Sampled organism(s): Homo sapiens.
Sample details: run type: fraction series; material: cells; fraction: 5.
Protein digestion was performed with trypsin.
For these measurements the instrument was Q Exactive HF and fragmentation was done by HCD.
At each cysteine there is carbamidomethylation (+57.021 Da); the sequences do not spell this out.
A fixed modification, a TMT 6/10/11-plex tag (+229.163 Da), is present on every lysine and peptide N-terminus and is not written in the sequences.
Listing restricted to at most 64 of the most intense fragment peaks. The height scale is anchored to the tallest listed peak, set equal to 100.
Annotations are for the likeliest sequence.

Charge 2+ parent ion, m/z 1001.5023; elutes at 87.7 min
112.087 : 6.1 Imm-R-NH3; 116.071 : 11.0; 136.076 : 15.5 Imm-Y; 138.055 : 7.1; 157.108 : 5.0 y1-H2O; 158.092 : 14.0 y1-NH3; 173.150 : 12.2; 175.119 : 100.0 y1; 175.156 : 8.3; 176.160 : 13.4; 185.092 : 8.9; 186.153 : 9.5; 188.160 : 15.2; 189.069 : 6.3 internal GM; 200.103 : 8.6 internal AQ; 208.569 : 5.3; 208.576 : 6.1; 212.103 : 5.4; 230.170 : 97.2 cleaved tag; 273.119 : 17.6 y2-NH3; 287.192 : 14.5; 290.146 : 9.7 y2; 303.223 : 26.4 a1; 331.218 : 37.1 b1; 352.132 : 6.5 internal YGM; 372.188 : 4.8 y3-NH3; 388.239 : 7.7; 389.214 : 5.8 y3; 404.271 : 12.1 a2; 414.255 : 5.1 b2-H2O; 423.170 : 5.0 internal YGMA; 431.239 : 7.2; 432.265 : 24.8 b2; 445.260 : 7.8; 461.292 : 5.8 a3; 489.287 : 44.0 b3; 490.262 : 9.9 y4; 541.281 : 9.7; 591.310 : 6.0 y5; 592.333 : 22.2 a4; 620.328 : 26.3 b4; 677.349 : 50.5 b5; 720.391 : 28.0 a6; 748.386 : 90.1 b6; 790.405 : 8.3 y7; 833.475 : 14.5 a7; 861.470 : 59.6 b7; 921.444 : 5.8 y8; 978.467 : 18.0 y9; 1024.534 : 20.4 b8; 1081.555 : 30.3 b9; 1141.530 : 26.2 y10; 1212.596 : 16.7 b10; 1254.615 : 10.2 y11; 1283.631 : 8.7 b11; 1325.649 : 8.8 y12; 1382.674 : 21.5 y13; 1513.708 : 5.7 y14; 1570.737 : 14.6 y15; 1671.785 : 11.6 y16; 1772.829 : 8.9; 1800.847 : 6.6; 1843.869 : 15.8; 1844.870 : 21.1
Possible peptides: {"TTGMGAIYGMAQTTVDR": "high, 99%"}
Mass error: +1.9 ppm; Matched intensity: 83%; Bond coverage: 16 of 16; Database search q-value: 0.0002; Source protein: Sphingosine-1-phosphate lyase 1 (SGPL1, O95470); Residues: 519-535; Organism: Homo sapiens; Measured neutral mass: 2000.990 Da